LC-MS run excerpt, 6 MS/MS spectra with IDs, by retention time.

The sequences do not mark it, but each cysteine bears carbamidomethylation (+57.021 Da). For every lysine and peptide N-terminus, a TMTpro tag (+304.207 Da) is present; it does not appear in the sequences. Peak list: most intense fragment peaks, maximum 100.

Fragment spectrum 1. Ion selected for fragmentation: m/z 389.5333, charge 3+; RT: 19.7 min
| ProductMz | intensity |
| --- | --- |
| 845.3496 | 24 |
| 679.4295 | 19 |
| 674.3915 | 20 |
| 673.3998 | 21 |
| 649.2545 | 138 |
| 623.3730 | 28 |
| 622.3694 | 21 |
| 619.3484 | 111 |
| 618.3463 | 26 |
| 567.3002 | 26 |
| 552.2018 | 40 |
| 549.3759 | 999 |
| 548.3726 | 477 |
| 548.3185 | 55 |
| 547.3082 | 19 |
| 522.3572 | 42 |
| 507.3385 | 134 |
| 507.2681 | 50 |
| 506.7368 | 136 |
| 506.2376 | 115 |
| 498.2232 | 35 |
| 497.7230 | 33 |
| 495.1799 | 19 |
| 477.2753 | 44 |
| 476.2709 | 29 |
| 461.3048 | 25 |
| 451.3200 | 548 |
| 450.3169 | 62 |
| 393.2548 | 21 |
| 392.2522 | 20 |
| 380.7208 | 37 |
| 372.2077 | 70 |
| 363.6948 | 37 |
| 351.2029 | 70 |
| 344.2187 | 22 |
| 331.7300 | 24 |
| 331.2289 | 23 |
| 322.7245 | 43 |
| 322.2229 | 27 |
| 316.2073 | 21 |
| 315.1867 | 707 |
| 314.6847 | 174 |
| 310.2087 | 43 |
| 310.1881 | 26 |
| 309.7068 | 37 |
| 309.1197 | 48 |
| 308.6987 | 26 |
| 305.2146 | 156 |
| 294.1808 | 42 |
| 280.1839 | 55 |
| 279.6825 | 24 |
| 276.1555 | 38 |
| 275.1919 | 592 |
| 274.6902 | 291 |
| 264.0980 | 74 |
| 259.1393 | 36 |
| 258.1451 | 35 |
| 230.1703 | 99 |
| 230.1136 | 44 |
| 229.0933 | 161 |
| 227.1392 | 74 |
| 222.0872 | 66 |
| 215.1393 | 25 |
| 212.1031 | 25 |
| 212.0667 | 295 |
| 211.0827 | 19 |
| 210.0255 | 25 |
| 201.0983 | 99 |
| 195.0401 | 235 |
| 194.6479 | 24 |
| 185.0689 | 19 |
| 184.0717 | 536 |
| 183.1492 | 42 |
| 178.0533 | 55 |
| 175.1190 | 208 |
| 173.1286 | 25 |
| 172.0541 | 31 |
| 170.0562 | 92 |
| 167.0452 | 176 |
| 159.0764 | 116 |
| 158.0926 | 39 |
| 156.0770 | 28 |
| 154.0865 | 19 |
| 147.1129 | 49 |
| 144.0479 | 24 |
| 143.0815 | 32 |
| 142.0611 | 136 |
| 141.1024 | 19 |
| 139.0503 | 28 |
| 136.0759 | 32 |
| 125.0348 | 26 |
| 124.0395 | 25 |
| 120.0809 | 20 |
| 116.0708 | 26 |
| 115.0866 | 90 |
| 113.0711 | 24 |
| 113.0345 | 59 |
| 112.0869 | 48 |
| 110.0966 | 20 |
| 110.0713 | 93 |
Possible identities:
- GRPGCCR - 0.90
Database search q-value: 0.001
Order not fixed by the main ion series: G1-R2
Peak assignments: {"175.1190": "y(1)", "495.1799": "y(3)", "552.2018": "y(4)", "649.2545": "y(5)", "158.0926": "y(1)-NH3", "112.0869": "imm(R-NH3)", "305.2146": "whole tag"}

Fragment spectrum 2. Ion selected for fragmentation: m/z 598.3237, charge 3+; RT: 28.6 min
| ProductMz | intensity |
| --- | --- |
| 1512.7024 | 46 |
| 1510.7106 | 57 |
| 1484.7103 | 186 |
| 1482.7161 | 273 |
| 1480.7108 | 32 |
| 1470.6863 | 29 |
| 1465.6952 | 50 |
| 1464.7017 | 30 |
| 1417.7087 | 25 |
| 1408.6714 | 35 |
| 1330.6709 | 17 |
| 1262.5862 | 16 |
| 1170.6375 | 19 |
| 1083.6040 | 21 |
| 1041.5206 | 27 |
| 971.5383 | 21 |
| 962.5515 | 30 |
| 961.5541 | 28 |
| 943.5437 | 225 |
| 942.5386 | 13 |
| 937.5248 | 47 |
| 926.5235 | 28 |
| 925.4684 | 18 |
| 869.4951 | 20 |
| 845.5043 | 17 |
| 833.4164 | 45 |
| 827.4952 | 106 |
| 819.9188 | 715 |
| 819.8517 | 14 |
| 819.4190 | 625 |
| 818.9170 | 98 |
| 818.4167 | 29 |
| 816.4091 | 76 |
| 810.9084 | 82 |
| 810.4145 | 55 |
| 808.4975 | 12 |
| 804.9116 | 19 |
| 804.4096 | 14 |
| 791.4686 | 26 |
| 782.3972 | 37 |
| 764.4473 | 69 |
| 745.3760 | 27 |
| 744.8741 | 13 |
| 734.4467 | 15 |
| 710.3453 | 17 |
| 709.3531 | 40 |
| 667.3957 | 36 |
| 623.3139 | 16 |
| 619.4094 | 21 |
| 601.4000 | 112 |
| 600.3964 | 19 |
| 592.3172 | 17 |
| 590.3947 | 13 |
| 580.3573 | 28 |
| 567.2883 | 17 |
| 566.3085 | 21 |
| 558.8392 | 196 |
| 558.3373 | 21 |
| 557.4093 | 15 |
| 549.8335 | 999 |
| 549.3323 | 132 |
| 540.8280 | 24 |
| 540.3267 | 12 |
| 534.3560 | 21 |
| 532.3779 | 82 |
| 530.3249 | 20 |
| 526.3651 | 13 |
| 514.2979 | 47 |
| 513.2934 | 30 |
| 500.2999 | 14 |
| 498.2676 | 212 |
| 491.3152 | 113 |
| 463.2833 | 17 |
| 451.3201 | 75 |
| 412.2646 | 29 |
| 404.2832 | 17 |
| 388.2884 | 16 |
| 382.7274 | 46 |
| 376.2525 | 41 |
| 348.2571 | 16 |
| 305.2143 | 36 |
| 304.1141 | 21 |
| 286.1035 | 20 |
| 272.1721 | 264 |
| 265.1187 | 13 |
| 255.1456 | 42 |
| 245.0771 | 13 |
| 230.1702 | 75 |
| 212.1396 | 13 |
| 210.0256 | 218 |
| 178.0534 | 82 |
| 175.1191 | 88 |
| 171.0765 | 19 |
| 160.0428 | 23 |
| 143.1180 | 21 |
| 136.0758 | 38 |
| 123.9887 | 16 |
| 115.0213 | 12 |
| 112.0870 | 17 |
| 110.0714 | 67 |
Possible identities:
- ASCSSSTGGSKR - 0.90
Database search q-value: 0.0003
Order not fixed by the main ion series: S5-T7, G8-K11
Peak assignments: {"175.1191": "y(1)", "808.4975": "y(5)", "1083.6040": "y(8)", "1170.6375": "y(9)", "1330.6709": "y(10)", "1417.7087": "y(11)", "709.3531": "y(11)++", "376.2525": "b(1)", "463.2833": "b(2)", "623.3139": "b(3)", "710.3453": "b(4)", "590.3947": "y(2)-NH3", "734.4467": "y(4)-NH3", "791.4686": "y(5)-NH3", "348.2571": "a(1)", "592.3172": "precursor-H2O+++", "112.0870": "imm(R-NH3)", "305.2143": "whole tag"}

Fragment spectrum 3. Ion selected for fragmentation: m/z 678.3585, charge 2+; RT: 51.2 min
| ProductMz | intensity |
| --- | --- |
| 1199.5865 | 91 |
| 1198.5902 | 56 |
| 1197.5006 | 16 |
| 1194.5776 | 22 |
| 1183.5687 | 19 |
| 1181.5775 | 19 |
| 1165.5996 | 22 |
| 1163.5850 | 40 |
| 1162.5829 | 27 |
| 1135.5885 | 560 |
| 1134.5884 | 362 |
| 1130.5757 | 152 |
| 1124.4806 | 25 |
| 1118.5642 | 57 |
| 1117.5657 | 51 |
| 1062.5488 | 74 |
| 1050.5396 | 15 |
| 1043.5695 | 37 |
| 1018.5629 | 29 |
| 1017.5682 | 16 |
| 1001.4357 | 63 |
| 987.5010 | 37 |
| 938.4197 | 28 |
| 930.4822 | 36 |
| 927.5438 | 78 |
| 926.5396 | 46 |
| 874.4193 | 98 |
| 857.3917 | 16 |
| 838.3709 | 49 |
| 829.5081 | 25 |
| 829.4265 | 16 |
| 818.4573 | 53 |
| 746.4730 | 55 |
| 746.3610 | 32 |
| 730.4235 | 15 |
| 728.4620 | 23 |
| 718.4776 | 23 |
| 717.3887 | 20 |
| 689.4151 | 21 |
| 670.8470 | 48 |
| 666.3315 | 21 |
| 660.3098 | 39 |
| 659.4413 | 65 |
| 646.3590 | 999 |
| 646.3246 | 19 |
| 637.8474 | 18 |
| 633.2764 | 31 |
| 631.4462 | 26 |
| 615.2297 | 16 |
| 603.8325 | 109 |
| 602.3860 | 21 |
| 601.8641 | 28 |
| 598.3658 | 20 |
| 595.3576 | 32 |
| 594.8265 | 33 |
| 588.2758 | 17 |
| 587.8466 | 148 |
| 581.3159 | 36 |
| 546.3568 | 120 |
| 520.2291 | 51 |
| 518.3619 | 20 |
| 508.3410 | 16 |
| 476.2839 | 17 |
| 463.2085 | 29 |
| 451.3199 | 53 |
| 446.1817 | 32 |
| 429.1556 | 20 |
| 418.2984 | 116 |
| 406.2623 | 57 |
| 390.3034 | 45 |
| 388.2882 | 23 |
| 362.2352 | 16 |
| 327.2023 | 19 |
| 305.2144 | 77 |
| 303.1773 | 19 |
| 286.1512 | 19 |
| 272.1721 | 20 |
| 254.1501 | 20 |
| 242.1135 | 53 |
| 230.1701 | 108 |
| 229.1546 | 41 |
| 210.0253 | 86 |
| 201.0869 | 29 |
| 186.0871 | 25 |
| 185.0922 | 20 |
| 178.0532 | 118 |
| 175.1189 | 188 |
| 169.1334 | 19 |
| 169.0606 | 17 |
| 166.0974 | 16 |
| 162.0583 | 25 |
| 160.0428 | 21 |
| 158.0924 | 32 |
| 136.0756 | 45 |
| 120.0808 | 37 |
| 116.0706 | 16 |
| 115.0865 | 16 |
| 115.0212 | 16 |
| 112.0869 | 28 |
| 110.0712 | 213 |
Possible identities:
- LQISM(ox)CQR - 0.90
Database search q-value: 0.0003
Order not fixed by the main ion series: none
Peak assignments: {"175.1189": "y(1)", "303.1773": "y(2)", "463.2085": "y(3)", "938.4197": "y(7)", "418.2984": "b(1)", "546.3568": "b(2)", "659.4413": "b(3)", "746.4730": "b(4)", "158.0924": "y(1)-NH3", "286.1512": "y(2)-NH3", "446.1817": "y(3)-NH3", "633.2764": "y(5)-CH4SO", "746.3610": "y(6)-CH4SO", "874.4193": "y(7)-CH4SO", "728.4620": "b(4)-H2O", "829.5081": "b(5)-CH4SO", "1163.5850": "b(7)-H2O", "390.3034": "a(1)", "518.3619": "a(2)", "631.4462": "a(3)", "718.4776": "a(4)", "646.3590": "precursor-CH4SO++", "112.0869": "imm(R-NH3)", "305.2144": "whole tag"}

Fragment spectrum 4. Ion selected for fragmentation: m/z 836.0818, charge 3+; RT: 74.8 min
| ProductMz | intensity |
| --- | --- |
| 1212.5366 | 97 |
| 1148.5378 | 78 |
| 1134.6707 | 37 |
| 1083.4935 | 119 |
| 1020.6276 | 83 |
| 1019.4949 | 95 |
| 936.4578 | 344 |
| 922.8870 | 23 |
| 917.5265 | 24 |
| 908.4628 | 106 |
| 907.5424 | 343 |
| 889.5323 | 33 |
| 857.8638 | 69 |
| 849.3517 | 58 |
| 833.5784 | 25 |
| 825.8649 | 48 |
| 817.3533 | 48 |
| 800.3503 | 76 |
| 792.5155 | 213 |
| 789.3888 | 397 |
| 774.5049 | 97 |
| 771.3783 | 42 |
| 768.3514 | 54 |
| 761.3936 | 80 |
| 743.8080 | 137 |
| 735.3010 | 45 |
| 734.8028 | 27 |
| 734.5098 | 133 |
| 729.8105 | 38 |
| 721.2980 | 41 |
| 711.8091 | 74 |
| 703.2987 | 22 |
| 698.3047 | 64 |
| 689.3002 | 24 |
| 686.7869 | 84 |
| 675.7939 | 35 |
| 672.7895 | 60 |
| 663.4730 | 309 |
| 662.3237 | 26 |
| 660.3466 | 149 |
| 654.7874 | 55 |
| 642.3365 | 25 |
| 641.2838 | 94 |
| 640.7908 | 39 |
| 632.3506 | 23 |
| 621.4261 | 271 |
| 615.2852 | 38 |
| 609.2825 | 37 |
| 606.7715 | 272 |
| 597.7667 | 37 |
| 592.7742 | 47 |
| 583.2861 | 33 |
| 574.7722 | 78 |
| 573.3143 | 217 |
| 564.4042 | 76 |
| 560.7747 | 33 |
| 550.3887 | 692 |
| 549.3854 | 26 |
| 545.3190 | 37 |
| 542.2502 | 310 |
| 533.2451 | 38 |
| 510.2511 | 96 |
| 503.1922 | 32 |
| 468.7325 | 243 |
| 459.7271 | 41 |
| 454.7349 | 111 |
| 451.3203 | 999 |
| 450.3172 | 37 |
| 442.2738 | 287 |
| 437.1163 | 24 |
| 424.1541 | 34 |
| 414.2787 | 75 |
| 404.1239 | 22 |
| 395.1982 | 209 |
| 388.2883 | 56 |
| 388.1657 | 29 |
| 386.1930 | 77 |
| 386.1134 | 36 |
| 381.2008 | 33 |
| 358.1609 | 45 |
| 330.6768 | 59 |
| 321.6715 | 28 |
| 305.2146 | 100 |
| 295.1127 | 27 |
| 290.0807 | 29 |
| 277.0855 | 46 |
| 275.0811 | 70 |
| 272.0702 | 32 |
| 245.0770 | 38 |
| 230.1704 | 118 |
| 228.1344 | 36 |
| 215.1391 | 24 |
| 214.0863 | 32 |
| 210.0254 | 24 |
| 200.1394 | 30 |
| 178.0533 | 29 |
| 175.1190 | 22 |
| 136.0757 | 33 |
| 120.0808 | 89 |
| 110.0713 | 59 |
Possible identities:
- HMSEFM(ox)ECNLDELVK - 0.99
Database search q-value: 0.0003
Order not fixed by the main ion series: none
Peak assignments: {"451.3203": "y(1)", "550.3887": "y(2)", "663.4730": "y(3)", "792.5155": "y(4)", "907.5424": "y(5)", "1020.6276": "y(6)", "1134.6707": "y(7)", "442.2738": "b(1)", "573.3143": "b(2)", "660.3466": "b(3)", "330.6768": "b(3)++", "789.3888": "b(4)", "395.1982": "b(4)++", "936.4578": "b(5)", "468.7325": "b(5)++", "1083.4935": "b(6)", "542.2502": "b(6)++", "1212.5366": "b(7)", "606.7715": "b(7)++", "686.7869": "b(8)++", "743.8080": "b(9)++", "800.3503": "b(10)++", "857.8638": "b(11)++", "774.5049": "y(4)-H2O", "889.5323": "y(5)-H2O", "642.3365": "b(3)-H2O", "321.6715": "b(3)-H2O++", "771.3783": "b(4)-H2O", "386.1930": "b(4)-H2O++", "459.7271": "b(5)-H2O++", "1019.4949": "b(6)-CH4SO", "533.2451": "b(6)-H2O++", "1148.5378": "b(7)-CH4SO", "597.7667": "b(7)-H2O++", "734.8028": "b(9)-H2O++", "735.3010": "b(9)-NH3++", "849.3517": "b(11)-NH3++", "414.2787": "a(1)", "545.3190": "a(2)", "632.3506": "a(3)", "761.3936": "a(4)", "908.4628": "a(5)", "200.1394": "internal NL-CO", "228.1344": "internal NL", "245.0770": "internal DE", "272.0702": "internal EC-H2O", "275.0811": "internal CN", "277.0855": "internal M(ox)E", "290.0807": "internal EC", "295.1127": "internal FM(ox)", "358.1609": "internal LDE", "386.1134": "internal ECN-H2O", "388.1657": "internal CNL", "404.1239": "internal ECN", "424.1541": "internal EFM(ox)", "437.1163": "internal M(ox)EC", "503.1922": "internal CNLD", "110.0713": "imm(H)", "120.0808": "imm(F)", "305.2146": "whole tag"}

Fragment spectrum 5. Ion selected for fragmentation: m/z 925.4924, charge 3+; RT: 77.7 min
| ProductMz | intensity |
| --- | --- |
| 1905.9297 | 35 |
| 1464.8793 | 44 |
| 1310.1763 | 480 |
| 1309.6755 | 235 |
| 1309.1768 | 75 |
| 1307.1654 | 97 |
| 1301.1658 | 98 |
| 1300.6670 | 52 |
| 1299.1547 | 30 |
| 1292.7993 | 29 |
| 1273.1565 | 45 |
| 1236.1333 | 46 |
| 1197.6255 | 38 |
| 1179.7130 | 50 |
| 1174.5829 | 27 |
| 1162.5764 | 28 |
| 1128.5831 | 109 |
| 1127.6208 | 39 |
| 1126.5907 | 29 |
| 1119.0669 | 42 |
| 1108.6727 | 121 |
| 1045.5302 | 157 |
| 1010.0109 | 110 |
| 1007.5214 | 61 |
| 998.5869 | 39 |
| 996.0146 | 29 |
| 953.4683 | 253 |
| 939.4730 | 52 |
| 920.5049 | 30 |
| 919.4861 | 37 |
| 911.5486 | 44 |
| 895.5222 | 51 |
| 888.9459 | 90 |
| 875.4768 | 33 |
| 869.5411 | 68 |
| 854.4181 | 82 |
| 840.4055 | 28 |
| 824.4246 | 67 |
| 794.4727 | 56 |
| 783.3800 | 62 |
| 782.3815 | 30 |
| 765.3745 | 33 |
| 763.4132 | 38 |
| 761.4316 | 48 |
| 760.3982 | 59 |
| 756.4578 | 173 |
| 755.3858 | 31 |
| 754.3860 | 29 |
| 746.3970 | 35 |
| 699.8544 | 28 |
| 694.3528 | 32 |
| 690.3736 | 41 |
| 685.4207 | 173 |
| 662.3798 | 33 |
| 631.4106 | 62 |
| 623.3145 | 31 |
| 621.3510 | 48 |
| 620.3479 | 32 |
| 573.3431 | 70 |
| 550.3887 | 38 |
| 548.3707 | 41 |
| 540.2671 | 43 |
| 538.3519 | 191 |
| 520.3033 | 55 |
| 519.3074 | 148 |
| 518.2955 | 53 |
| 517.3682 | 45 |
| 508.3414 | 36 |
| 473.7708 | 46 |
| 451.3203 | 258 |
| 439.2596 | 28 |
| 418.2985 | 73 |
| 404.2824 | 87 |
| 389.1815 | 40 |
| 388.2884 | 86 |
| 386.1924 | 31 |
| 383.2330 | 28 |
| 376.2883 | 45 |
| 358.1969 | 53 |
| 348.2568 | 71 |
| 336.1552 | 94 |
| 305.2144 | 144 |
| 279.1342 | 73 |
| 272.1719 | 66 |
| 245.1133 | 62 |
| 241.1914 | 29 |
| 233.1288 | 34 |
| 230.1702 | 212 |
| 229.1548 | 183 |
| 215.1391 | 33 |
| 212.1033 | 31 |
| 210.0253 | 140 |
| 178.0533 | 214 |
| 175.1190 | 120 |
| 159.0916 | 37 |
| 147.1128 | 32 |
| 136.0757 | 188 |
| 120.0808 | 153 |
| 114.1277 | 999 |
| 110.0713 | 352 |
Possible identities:
- VDLENRCQSLQEELAFSK - 0.99
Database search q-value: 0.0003
Order not fixed by the main ion series: L3-E4, R6-L10
Peak assignments: {"451.3203": "y(1)", "538.3519": "y(2)", "685.4207": "y(3)", "756.4578": "y(4)", "869.5411": "y(5)", "998.5869": "y(6)", "1127.6208": "y(7)", "1007.5214": "y(14)++", "1128.5831": "y(16)++", "404.2824": "b(1)", "519.3074": "b(2)", "761.4316": "b(4)", "875.4768": "b(5)", "760.3982": "b(10)++", "824.4246": "b(11)++", "888.9459": "b(12)++", "1905.9297": "b(13)", "953.4683": "b(13)++", "1010.0109": "b(14)++", "1045.5302": "b(15)++", "1119.0669": "b(16)++", "1162.5764": "b(17)++", "1174.5829": "b(7)-NH3", "376.2883": "a(1)", "919.4861": "precursor-H2O+++", "120.0808": "imm(F)", "305.2144": "whole tag"}

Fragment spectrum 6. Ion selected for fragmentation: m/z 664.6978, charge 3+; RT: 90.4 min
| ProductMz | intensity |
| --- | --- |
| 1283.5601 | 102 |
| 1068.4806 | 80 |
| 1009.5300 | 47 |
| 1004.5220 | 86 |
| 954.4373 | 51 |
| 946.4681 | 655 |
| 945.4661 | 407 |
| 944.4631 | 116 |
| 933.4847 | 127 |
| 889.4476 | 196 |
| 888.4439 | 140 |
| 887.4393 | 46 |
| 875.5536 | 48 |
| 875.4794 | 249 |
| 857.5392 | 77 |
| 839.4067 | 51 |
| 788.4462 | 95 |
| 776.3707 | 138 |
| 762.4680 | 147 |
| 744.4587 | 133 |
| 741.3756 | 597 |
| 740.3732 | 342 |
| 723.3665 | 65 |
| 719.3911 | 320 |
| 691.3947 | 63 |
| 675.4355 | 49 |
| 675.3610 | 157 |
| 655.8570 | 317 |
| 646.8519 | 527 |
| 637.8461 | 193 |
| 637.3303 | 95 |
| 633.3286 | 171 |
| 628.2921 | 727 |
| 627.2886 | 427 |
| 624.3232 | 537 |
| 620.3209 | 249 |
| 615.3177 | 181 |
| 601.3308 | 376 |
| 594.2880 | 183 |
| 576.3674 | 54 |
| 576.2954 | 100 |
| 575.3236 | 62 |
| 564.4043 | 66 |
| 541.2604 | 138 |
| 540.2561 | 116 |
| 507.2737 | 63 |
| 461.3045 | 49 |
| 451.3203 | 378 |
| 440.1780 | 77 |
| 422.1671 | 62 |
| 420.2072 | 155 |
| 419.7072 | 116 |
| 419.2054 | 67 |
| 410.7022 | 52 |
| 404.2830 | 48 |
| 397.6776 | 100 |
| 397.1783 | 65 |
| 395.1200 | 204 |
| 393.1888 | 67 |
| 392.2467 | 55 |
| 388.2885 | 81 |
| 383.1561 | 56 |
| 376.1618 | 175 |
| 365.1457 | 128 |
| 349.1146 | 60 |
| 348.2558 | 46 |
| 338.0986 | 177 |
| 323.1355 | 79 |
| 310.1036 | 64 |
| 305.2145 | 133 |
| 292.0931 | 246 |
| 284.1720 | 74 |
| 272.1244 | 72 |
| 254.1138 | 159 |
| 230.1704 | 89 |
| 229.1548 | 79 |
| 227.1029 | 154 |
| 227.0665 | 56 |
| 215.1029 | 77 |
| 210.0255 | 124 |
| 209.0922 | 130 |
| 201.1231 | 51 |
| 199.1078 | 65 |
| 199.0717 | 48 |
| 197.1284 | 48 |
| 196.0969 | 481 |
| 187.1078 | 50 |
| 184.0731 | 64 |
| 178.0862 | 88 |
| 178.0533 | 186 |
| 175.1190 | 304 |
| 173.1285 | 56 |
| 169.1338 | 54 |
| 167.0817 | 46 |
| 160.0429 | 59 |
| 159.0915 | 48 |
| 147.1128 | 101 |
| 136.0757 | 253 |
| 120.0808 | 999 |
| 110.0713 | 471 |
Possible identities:
- EEGVVDALSIVCQLR - 0.90
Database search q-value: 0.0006
Order not fixed by the main ion series: E1-G3, V5-D6, C12-L14
Peak assignments: {"175.1190": "y(1)", "576.2954": "y(4)", "675.3610": "y(5)", "788.4462": "y(6)", "875.4794": "y(7)", "620.3209": "b(3)", "719.3911": "b(4)", "933.4847": "b(6)", "1004.5220": "b(7)", "691.3947": "a(4)", "305.2145": "whole tag"}

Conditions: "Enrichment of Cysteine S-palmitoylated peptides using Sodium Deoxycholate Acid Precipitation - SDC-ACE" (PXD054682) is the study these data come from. Species in the dataset: Acyrthosiphon pisum and Mus musculus. Sample conditions: material: tissue membrane protein fraction (pooled TMT mix of six tissues); tmt channels: kidney, heart, brain, liver, brown adipose tissue, white adipose tissue (2 replicates each), tissue mixture; extract: SDC-ACE enriched de-palmitoylated peptides; method: TMTpro labelling, high pH RP fractionation, Orbitrap Exploris 480, HCD; fraction: high pH fraction 05. Peptides were produced with trypsin as the protease. Method used for fragmentation: HCD.